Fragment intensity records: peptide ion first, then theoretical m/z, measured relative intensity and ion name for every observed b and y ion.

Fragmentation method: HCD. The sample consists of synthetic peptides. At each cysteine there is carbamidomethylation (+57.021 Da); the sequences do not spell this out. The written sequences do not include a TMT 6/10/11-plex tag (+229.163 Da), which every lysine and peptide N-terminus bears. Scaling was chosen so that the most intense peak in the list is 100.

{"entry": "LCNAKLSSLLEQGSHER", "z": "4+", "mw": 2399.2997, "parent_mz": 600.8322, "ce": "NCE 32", "x": [175.12, 221.11, 264.63, 293.14, 304.16, 343.25, 441.22, 478.23, 503.28, 523.32, 528.25, 579.86, 585.27, 617.33, 623.37, 666.89, 713.33, 723.43, 779.97, 842.38, 844.49, 955.46], "abundance": [29, 9, 5, 8, 8, 8, 11, 4, 7, 89, 9, 20, 72, 13, 29, 100, 52, 98, 37, 54, 21, 14], "assignment": ["y1", "y3++", "y4++", "y5++", "y2", "b1", "y3", "y8++", "b2", "b5++", "y4", "b6++", "y5", "b3", "b7++", "b8++", "y6", "b9++", "b10++", "y7", "b11++", "y8"]}

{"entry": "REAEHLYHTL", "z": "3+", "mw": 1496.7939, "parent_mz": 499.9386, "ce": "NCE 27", "x": [132.10, 233.15, 358.20, 370.21, 426.73, 483.27, 564.80, 633.33, 683.86, 783.41, 1128.60], "abundance": [6, 62, 13, 8, 18, 42, 100, 87, 4, 3, 6], "assignment": ["y1", "y2", "b4++", "y3", "b5++", "b6++", "b7++", "b8++", "b9++", "y6", "b7"]}

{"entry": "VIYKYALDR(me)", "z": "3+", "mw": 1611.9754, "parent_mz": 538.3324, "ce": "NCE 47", "x": [189.13, 304.16, 329.24, 417.25, 442.32, 481.83, 488.28, 504.81, 563.36, 586.34, 598.88, 605.39, 642.88, 651.35, 712.93, 1008.60, 1171.67], "abundance": [100, 4, 39, 3, 24, 18, 7, 2, 10, 5, 5, 9, 6, 9, 1, 1, 1], "assignment": ["y1", "y2", "b1", "y3", "b2", "b4++", "y4", "y6++", "b5++", "y7++", "b6++", "b3", "y8++", "y5", "b8++", "y6", "y7"]}

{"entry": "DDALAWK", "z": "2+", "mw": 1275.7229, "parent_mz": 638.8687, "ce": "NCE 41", "x": [345.20, 376.28, 460.22, 531.26, 562.36, 633.39, 644.35, 715.38, 746.48, 817.51, 901.46, 932.54], "abundance": [26, 45, 100, 68, 43, 33, 70, 57, 10, 17, 8, 6], "assignment": ["b1", "y1", "b2", "b3", "y2", "y3", "b4", "b5", "y4", "y5", "b6", "y6"]}

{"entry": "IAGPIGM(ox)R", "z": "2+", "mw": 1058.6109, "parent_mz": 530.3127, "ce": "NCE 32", "x": [175.12, 343.25, 379.18, 414.29, 471.31, 568.37, 589.31, 646.33, 681.45, 717.37, 738.47, 885.51], "abundance": [100, 95, 4, 53, 55, 6, 7, 24, 93, 57, 79, 19], "assignment": ["y1", "b1", "y3", "b2", "b3", "b4", "y5", "y6", "b5", "y7", "b6", "b7"]}

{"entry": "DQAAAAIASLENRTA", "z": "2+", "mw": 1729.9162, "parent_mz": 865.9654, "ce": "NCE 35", "x": [191.10, 345.20, 347.20, 461.25, 473.26, 544.29, 590.29, 615.33, 686.37, 703.37, 757.40, 770.92, 790.41, 821.44, 861.44, 870.49, 941.53, 974.53, 1028.56, 1045.56, 1116.60, 1141.64, 1187.64, 1258.68, 1270.68, 1384.73, 1386.73], "abundance": [5, 100, 8, 73, 58, 57, 9, 64, 70, 7, 98, 30, 25, 14, 37, 51, 31, 25, 22, 28, 35, 6, 38, 26, 13, 3, 42], "assignment": ["y2", "b1", "y3", "y4", "b2", "b3", "y5", "b4", "b5", "y6", "b6", "b13++", "y7", "b14++", "y8", "b7", "b8", "y9", "b9", "y10", "y11", "b10", "y12", "y13", "b11", "b12", "y14"]}

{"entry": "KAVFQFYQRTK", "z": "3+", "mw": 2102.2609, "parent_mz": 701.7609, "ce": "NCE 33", "x": [376.28, 379.27, 452.80, 477.32, 516.83, 587.43, 590.37, 671.90, 758.93], "abundance": [100, 33, 33, 67, 100, 33, 100, 33, 33], "assignment": ["y1", "b3++", "b4++", "y2", "b5++", "b1", "b6++", "b7++", "y10++"]}

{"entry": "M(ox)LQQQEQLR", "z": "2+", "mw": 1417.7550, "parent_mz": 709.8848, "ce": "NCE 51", "x": [175.12, 288.20, 377.21, 416.26, 490.29, 545.30, 618.35, 673.36, 746.41, 801.42, 929.48, 1042.56], "abundance": [100, 17, 20, 29, 10, 10, 6, 8, 2, 8, 8, 9], "assignment": ["y1", "y2", "b1", "y3", "b2", "y4", "b3", "y5", "b4", "y6", "y7", "y8"]}

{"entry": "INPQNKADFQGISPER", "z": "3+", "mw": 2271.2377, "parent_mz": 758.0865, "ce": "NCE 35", "x": [175.12, 343.25, 401.21, 457.30, 488.25, 554.35, 577.36, 601.33, 612.88, 670.39, 682.41, 738.90, 743.92, 786.41, 795.93, 796.45, 807.95, 836.46, 893.01, 908.48, 933.48, 936.52, 965.50, 1048.51, 1049.57, 1119.54], "abundance": [52, 74, 23, 80, 19, 5, 15, 5, 9, 100, 14, 7, 17, 11, 11, 19, 23, 44, 16, 63, 73, 16, 52, 12, 27, 17], "assignment": ["y1", "b1", "y3", "b2", "y4", "b3", "b6++", "y5", "b7++", "b8++", "b4", "y11++", "b9++", "y7", "y12++", "b5", "b10++", "b11++", "b12++", "y14++", "y8", "b13++", "y15++", "y9", "b15++", "y10"]}

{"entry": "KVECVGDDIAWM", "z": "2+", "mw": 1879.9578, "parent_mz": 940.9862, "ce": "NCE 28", "x": [336.14, 407.17, 566.33, 587.43, 623.85, 681.36, 737.90, 773.42, 815.54, 866.46, 1074.64, 1246.69, 1361.71, 1474.80, 1545.83], "abundance": [8, 1, 1, 2, 13, 52, 41, 100, 2, 18, 2, 1, 2, 2, 5], "assignment": ["y2", "y3", "b6++", "b1", "b7++", "b8++", "b9++", "b10++", "b3", "b11++", "b5", "b7", "b8", "b9", "b10"]}

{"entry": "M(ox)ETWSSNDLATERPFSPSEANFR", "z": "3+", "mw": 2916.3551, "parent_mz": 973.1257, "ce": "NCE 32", "x": [175.12, 377.21, 506.25, 507.27, 654.33, 793.38, 820.39, 861.43, 883.91, 932.44, 967.44, 1063.00, 1151.55, 1156.04, 1196.51, 1206.56, 1271.09], "abundance": [20, 7, 7, 27, 33, 7, 13, 100, 7, 13, 33, 13, 27, 13, 7, 13, 7], "assignment": ["y1", "b1", "b2", "y4", "y11++", "b4", "y7", "y15++", "b13++", "b14++", "b6", "y19++", "y10", "y20++", "b8", "y21++", "y22++"]}

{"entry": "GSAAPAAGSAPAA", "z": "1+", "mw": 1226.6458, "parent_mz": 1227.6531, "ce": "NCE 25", "x": [258.14, 445.26, 516.30, 544.27, 613.35, 684.39, 712.36, 755.42, 783.40, 812.45, 899.48, 970.52, 1067.57, 1138.61], "abundance": [2, 5, 30, 1, 2, 14, 27, 26, 4, 11, 27, 100, 2, 13], "assignment": ["y3", "b3", "b4", "y7", "b5", "b6", "y9", "b7", "y10", "b8", "b9", "b10", "b11", "b12"]}

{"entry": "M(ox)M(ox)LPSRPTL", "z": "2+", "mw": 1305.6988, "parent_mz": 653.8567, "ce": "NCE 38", "x": [233.15, 330.20, 377.21, 486.30, 489.26, 524.24, 573.34, 637.33, 670.39, 783.47, 930.51], "abundance": [19, 100, 28, 16, 18, 10, 68, 30, 89, 30, 15], "assignment": ["y2", "y3", "b1", "y4", "b6++", "b2", "y5", "b3", "y6", "y7", "y8"]}

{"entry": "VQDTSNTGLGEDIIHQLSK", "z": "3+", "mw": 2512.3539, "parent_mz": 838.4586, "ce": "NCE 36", "x": [232.16, 329.24, 376.28, 421.26, 457.30, 463.31, 477.80, 534.34, 572.32, 576.39, 591.86, 656.38, 673.37, 684.89, 704.45, 741.43, 760.40, 769.94, 820.46, 841.51, 874.45, 905.46, 954.59, 969.49, 971.53, 975.49, 1026.03, 1032.52, 1067.68, 1093.07, 1145.60, 1182.70, 1202.62, 1311.75, 1331.66, 1368.77, 1446.69, 1538.87, 1559.78, 1672.86], "abundance": [1, 19, 42, 52, 13, 77, 6, 3, 39, 100, 3, 1, 18, 5, 92, 1, 18, 2, 2, 76, 27, 8, 20, 7, 3, 21, 2, 43, 4, 1, 17, 4, 6, 1, 6, 6, 37, 2, 14, 10], "assignment": ["y2++", "b1", "y1", "y5++", "b2", "y2", "y6++", "y7++", "b3", "y3", "y8++", "y9++", "b4", "y10++", "y4", "y11++", "b5", "y12++", "y13++", "y5", "b6", "b15++", "y6", "b16++", "y16++", "b7", "b17++", "b8", "y7", "y18++", "b9", "y8", "b10", "y9", "b11", "y10", "b12", "y12", "b13", "b14"]}